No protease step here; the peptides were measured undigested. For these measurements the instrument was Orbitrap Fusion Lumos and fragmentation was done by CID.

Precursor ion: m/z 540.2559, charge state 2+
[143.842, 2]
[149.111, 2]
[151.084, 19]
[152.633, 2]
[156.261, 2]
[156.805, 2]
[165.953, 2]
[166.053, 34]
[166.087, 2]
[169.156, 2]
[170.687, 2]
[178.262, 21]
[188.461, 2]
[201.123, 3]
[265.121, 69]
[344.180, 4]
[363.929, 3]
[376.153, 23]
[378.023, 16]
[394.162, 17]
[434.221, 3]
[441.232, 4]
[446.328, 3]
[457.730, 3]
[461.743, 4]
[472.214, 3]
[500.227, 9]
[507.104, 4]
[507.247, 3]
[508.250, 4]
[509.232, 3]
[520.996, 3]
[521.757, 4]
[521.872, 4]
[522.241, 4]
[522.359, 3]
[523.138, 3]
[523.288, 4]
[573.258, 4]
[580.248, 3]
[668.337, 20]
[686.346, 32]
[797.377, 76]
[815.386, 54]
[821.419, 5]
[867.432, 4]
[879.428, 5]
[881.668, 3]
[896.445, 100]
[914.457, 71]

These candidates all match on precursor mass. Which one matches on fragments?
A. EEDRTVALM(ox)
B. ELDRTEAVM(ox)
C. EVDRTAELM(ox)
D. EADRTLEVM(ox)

The answer is EADRTLEVM(ox), option D.

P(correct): 0.99
Explained peaks: 166.053 is y1 | 201.123 is y2-CH4SO | 265.121 is y2 | 344.180 is TLE internal | 376.153 is y3-H2O | 394.162 is y3 | 457.730 is b8^2 | 472.214 is b4 | 507.247 is y4 | 573.258 is b5 | 668.337 is b6-H2O | 686.346 is b6 | 797.377 is b7-H2O | 815.386 is b7 | 879.428 is y7 | 896.445 is b8-H2O | 914.457 is b8